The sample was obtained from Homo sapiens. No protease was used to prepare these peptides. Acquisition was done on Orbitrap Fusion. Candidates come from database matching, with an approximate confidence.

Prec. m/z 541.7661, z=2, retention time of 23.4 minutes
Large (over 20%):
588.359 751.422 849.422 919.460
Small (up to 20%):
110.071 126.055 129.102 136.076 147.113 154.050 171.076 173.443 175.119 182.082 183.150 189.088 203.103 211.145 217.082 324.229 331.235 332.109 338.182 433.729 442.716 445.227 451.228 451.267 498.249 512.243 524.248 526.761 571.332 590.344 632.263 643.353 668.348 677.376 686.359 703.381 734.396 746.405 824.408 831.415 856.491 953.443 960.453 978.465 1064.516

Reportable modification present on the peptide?
No.

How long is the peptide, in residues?
Number of residues: 9.

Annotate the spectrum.
182.082 = y1 +Y, 338.182 = y2 +R, 451.267 = y3 +I, 751.422 = y6 +GSR, 433.729 = y7^2 +D, 498.249 = y8^2 +E, 217.082 = b2 +SE, 332.109 = b3 +D, 632.263 = b6 +GSR, 451.228 = b8^2 +IR, 590.344 = y4-17, 677.376 = y5-17, 734.396 = y6-17, 849.422 = y7-17, 978.465 = y8-17, 442.716 = b8-17^2, 189.088 = a2, 136.076 = imm Y

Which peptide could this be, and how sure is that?
1) SEDGSRIRY (almost certain, 99%)

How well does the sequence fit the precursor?
Computed m/z 541.7649, giving +2.2 ppm error.

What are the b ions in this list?
b2, b3, b6 and b8.

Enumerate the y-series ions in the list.
y1, y2, y3, y6, y7 and y8.

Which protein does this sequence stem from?
Myoferlin (MYOF, Q9NZM1), residues 1692 to 1700.